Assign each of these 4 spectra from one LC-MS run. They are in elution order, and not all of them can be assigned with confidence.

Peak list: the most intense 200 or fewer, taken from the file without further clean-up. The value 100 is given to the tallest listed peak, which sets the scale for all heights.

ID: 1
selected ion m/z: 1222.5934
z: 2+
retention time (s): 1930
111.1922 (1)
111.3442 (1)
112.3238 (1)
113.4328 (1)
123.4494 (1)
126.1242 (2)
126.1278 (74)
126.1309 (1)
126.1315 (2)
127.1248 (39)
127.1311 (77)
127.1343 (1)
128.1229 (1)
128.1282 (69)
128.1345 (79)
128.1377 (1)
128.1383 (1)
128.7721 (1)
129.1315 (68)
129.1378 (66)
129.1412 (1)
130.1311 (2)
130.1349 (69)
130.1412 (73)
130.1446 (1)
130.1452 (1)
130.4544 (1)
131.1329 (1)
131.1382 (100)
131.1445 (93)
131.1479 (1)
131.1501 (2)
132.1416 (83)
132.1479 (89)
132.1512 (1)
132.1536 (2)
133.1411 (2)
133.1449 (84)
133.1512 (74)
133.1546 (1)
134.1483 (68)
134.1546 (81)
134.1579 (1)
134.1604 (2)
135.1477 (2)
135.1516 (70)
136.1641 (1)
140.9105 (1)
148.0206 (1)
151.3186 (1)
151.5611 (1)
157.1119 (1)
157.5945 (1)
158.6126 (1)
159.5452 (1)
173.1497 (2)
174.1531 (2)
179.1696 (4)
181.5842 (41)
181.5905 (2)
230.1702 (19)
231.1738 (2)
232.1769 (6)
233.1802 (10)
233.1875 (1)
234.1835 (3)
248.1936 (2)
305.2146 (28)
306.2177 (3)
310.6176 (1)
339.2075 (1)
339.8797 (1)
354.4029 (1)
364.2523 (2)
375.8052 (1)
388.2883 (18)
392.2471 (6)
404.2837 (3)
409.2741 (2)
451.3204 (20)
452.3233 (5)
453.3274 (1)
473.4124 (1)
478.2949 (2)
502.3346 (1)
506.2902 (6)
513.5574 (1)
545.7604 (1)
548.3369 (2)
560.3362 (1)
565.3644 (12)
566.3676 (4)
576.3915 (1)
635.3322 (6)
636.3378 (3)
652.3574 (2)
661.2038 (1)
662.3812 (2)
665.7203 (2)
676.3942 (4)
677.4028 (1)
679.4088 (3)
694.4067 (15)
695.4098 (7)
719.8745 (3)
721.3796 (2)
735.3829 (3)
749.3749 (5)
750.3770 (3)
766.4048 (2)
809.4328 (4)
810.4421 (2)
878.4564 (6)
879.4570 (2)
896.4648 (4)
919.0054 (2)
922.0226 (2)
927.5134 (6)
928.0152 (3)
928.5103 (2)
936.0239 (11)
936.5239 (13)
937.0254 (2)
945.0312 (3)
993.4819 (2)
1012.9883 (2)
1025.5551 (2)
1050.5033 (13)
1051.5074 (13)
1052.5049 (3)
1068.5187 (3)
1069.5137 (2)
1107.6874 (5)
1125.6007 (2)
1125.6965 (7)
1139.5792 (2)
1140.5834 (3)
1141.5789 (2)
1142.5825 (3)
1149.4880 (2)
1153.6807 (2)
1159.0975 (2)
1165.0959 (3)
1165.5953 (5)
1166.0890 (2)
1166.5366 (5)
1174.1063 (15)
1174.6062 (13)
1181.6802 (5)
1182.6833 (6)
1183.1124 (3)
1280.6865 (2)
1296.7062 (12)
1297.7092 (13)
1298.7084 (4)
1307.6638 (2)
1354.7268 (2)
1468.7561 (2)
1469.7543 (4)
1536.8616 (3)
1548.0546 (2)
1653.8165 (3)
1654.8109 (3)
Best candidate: (+304.21)-SNENK(+304.21)N(+0.98)GDS(+79.97)DENK(+304.21)
Probability correct: 0.90
Bond coverage: 11 of 12 | Source protein: THUMP domain-containing protein (PF3D7_1249100, Q8I4U3) | Protein positions: 232-244
Marked peaks:
  451.32 y1
  565.36 y2
  694.41 y3
  809.43 y4
  392.25 b1
  506.29 b2
  635.33 b3
  749.37 b4
  1181.68 b5
  1296.71 b6
  1468.76 b8
  548.34 y2-NH3
  676.39 y3-H2O
  878.46 y5-H3PO4
  993.48 y6-H3PO4
  1050.50 y7-H3PO4
  364.25 a1
  478.29 a2
  721.38 a4
  1153.68 a5
  662.38 int. NK(+304.21)N(+0.98)
  305.21 intact tag
  126.12 reporter ion
  126.13 reporter ion
  126.13 reporter ion
  126.13 reporter ion
  127.12 reporter ion
  127.13 reporter ion
  127.13 reporter ion
  128.12 reporter ion
  128.13 reporter ion
  128.13 reporter ion
  128.14 reporter ion
  128.14 reporter ion
  129.13 reporter ion
  129.14 reporter ion
  129.14 reporter ion
  130.13 reporter ion
  130.13 reporter ion
  130.14 reporter ion
  130.14 reporter ion
  130.15 reporter ion
  131.13 reporter ion
  131.14 reporter ion
  131.14 reporter ion
  131.15 reporter ion
  131.15 reporter ion
  132.14 reporter ion
  132.15 reporter ion
  132.15 reporter ion
  132.15 reporter ion
  133.14 reporter ion
  133.14 reporter ion
  133.15 reporter ion
  133.15 reporter ion
  134.15 reporter ion
  134.15 reporter ion
  134.16 reporter ion
  134.16 reporter ion
  135.15 reporter ion
  135.15 reporter ion
  306.22 intact tag isotope
  452.32 y1 isotope
  453.33 y1 2nd isotope
  566.37 y2 isotope
  636.34 b3 isotope
  677.40 y3-H2O isotope
  695.41 y3 isotope
  750.38 b4 isotope
  810.44 y4 isotope
  879.46 y5-H3PO4 isotope
  1051.51 y7-H3PO4 isotope
  1052.50 y7-H3PO4 2nd isotope
  1182.68 b5 isotope
  1297.71 b6 isotope
  1298.71 b6 2nd isotope

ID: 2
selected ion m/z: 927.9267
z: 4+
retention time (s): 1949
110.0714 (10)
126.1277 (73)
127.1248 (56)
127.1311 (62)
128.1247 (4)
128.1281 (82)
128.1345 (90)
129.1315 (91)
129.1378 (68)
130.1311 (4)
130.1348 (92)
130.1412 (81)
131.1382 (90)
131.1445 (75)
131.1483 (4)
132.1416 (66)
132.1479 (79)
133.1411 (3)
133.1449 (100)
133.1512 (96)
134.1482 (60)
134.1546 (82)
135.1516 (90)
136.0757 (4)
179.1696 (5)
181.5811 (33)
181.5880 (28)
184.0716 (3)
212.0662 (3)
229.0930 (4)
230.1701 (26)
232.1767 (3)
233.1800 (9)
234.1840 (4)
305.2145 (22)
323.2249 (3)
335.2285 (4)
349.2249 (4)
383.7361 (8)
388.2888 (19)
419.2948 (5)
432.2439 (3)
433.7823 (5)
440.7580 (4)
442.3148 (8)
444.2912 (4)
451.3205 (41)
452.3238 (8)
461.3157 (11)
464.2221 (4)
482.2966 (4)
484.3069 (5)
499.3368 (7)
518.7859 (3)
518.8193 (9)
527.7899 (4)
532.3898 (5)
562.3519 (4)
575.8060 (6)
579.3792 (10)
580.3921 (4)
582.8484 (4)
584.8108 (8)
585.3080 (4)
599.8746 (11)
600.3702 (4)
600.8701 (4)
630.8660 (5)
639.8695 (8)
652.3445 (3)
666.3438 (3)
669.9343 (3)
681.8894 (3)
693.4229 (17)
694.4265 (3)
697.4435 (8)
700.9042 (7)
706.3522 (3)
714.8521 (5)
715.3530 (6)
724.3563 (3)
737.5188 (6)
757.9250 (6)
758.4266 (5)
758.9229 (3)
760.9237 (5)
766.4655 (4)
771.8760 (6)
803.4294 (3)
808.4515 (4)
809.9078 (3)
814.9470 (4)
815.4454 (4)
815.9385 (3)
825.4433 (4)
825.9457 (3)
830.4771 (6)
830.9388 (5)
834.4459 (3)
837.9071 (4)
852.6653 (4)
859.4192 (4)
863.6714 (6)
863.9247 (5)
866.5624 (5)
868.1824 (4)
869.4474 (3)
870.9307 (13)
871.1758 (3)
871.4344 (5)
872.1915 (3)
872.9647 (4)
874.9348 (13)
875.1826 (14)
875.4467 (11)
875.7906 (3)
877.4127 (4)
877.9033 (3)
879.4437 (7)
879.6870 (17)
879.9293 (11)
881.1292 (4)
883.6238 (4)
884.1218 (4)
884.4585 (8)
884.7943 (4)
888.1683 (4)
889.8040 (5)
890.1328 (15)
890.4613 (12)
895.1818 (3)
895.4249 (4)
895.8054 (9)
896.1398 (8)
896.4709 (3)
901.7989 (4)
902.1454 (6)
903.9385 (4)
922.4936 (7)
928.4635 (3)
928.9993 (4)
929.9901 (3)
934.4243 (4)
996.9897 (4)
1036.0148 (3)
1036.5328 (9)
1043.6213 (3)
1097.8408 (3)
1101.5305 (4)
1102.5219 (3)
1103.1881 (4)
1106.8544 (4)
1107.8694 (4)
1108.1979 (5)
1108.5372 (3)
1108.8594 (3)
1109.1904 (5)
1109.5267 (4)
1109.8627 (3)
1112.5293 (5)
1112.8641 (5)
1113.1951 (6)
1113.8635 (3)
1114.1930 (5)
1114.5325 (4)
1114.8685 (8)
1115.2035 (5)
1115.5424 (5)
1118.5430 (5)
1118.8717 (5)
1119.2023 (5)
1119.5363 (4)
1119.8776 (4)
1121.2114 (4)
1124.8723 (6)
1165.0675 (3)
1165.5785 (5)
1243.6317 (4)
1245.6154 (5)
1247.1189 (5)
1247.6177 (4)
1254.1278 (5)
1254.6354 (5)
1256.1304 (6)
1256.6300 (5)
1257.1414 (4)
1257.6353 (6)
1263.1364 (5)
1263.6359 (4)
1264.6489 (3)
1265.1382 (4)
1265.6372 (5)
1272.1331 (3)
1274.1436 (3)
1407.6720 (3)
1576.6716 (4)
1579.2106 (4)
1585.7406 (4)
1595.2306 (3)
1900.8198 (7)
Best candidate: (+304.21)-RVHS(+79.97)NSSNY(+79.97)NNNNNNNSDSNNK(+304.21)K(+304.21) as its M+1 isotope
Probability correct: 0.75
Marked peaks:
  451.32 y1
  883.62 y2
  442.31 y2++
  499.34 y3++
  599.87 y5++
  700.90 y7++
  757.93 y8++
  814.95 y9++
  461.32 b1
  697.44 b3
  349.22 b3++
  766.47 b4-H3PO4
  383.74 b4-H3PO4++
  440.76 b5-H3PO4++
  527.79 b7-H3PO4++
  584.81 b8-H3PO4++
  532.39 a2
  110.07 imm. H
  136.08 imm. Y
  305.21 intact tag
  126.13 reporter ion
  127.12 reporter ion
  127.13 reporter ion
  128.12 reporter ion
  128.13 reporter ion
  128.13 reporter ion
  129.13 reporter ion
  129.14 reporter ion
  130.13 reporter ion
  130.13 reporter ion
  130.14 reporter ion
  131.14 reporter ion
  131.14 reporter ion
  131.15 reporter ion
  132.14 reporter ion
  132.15 reporter ion
  133.14 reporter ion
  133.14 reporter ion
  133.15 reporter ion
  134.15 reporter ion
  134.15 reporter ion
  135.15 reporter ion
  452.32 y1 isotope
  585.31 b8-H3PO4++ isotope
  758.43 y8++ isotope
  758.92 y8++ 2nd isotope
  815.45 y9++ isotope

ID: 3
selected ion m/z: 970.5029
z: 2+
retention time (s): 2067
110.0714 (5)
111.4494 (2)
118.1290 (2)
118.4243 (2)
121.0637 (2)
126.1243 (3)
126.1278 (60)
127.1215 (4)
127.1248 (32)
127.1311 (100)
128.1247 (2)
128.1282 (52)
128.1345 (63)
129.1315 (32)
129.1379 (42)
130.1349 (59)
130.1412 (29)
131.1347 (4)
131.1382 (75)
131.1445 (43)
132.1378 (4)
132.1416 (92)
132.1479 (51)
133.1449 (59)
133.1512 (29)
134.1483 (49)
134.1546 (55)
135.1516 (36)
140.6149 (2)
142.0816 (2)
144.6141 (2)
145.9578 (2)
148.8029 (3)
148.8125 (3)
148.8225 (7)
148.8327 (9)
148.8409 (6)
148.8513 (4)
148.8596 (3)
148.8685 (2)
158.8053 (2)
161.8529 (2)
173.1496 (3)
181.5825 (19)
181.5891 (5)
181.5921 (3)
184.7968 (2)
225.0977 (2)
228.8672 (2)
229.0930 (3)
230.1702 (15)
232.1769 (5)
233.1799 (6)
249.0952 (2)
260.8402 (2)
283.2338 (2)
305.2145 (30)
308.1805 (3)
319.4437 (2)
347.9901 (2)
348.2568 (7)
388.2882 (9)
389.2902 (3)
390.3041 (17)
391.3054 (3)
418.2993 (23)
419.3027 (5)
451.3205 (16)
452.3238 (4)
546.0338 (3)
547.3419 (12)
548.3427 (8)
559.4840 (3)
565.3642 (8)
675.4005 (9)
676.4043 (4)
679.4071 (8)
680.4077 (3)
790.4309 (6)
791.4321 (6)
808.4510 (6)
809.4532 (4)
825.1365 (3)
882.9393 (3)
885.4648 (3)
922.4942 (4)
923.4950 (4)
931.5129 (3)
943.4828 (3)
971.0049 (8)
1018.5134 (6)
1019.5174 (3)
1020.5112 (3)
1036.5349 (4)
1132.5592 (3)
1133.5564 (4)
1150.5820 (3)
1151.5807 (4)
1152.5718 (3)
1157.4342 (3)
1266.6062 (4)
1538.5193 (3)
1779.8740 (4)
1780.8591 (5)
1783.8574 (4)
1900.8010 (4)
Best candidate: (+304.21)-IEQN(+0.98)NNNENNK(+304.21)
Probability correct: 0.99
Bond coverage: 10 of 10 | Source protein: carbamoyl-phosphate synthase (ammonia) (PF3D7_1308200, Q8IEN3) | Protein positions: 387-397
Marked peaks:
  451.32 y1
  565.36 y2
  679.41 y3
  808.45 y4
  922.49 y5
  1036.53 y6
  1150.58 y7
  418.30 b1
  547.34 b2
  675.40 b3
  790.43 b4
  1018.51 b6
  1132.56 b7
  1133.56 y7-NH3
  390.30 a1
  305.21 intact tag
  126.12 reporter ion
  126.13 reporter ion
  127.12 reporter ion
  127.12 reporter ion
  127.13 reporter ion
  128.12 reporter ion
  128.13 reporter ion
  128.13 reporter ion
  129.13 reporter ion
  129.14 reporter ion
  130.13 reporter ion
  130.14 reporter ion
  131.13 reporter ion
  131.14 reporter ion
  131.14 reporter ion
  132.14 reporter ion
  132.14 reporter ion
  132.15 reporter ion
  133.14 reporter ion
  133.15 reporter ion
  134.15 reporter ion
  134.15 reporter ion
  135.15 reporter ion
  391.31 a1 isotope
  419.30 b1 isotope
  452.32 y1 isotope
  548.34 b2 isotope
  676.40 b3 isotope
  680.41 y3 isotope
  809.45 y4 isotope
  923.50 y5 isotope
  1019.52 b6 isotope
  1151.58 y7 isotope

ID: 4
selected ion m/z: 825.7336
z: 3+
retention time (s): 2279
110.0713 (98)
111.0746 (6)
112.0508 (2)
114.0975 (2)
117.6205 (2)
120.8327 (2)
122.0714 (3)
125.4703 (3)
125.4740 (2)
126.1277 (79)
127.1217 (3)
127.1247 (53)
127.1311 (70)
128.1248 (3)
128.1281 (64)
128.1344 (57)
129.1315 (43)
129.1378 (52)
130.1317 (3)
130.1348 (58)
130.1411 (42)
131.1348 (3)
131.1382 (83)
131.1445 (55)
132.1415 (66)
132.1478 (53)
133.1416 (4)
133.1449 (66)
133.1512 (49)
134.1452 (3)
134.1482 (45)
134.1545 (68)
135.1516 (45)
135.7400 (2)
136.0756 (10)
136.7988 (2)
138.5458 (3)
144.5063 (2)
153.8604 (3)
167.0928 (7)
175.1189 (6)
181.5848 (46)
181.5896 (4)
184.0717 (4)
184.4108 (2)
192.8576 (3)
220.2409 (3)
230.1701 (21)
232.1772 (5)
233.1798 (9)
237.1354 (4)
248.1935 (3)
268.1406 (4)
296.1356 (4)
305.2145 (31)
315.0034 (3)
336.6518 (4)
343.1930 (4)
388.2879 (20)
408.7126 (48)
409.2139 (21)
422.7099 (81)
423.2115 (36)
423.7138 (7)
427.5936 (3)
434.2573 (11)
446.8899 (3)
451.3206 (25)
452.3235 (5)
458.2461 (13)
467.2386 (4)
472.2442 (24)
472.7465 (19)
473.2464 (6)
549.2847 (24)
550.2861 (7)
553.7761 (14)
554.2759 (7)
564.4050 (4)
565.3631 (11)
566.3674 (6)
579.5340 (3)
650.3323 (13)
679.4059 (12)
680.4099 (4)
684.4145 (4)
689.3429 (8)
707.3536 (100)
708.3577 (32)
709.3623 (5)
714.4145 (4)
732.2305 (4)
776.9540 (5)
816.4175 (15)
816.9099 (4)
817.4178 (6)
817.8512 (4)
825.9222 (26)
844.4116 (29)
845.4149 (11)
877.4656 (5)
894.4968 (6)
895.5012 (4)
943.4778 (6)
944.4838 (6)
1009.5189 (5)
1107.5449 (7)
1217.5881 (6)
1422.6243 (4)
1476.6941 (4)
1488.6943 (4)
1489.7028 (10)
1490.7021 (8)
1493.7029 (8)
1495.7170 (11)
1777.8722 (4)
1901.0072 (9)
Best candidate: (+304.21)-EDTGHVYMNNDNTNNK(+304.21) as its M+1 isotope
Probability correct: 0.95
Bond coverage: 12 of 15 | Source protein: HECT-type E3 ubiquitin transferase (PF3D7_0826100, Q8IB94) | Protein positions: 529-544
Marked peaks:
  451.32 y1
  565.36 y2
  679.41 y3
  894.50 y5
  1009.52 y6
  434.26 b1
  549.28 b2
  650.33 b3
  707.35 b4
  844.41 b5
  422.71 b5++
  943.48 b6
  472.24 b6++
  553.78 b7++
  877.47 y5-NH3
  689.34 b4-H2O
  816.42 a5
  237.14 int. HV
  296.14 int. TGH
  110.07 imm. H
  136.08 imm. Y
  305.21 intact tag
  126.13 reporter ion
  127.12 reporter ion
  127.12 reporter ion
  127.13 reporter ion
  128.12 reporter ion
  128.13 reporter ion
  128.13 reporter ion
  129.13 reporter ion
  129.14 reporter ion
  130.13 reporter ion
  130.13 reporter ion
  130.14 reporter ion
  131.13 reporter ion
  131.14 reporter ion
  131.14 reporter ion
  132.14 reporter ion
  132.15 reporter ion
  133.14 reporter ion
  133.14 reporter ion
  133.15 reporter ion
  134.15 reporter ion
  134.15 reporter ion
  134.15 reporter ion
  135.15 reporter ion
  111.07 imm. H isotope
  423.21 b5++ isotope
  423.71 b5++ 2nd isotope
  452.32 y1 isotope
  472.75 b6++ isotope
  473.25 b6++ 2nd isotope
  550.29 b2 isotope
  554.28 b7++ isotope
  566.37 y2 isotope
  680.41 y3 isotope
  708.36 b4 isotope
  709.36 b4 2nd isotope
  817.42 a5 isotope
  845.41 b5 isotope
  895.50 y5 isotope
  944.48 b6 isotope

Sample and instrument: This one is from Plasmodium falciparum 3D7. Saponin-lysed schizonts, urea extraction, LysC/trypsin digestion, TMTpro 18-plex labelling, SMOAC (TiO2 and Fe-NTA) phosphopeptide enrichment, high-pH reversed-phase fractionation; nanoLC on 50 cm EASY-Spray column, Orbitrap DDA with HCD MS2 and SPS MS3. Experimental condition: strain: 3D7; material: schizonts; treatment: compound 2 for 2 h then washout for 15 min; extract: phosphopeptides (SMOAC TiO2 and Fe-NTA), high pH reversed-phase fraction; tmt mix: PKG-GFP control, pkg T695A and pkg T695E lines (rapamycin treated), 3 biological x 2 technical replicates; fraction: 4. Peptides were generated by digestion with trypsin. Fragment spectra were generated by HCD and measured on Orbitrap Eclipse.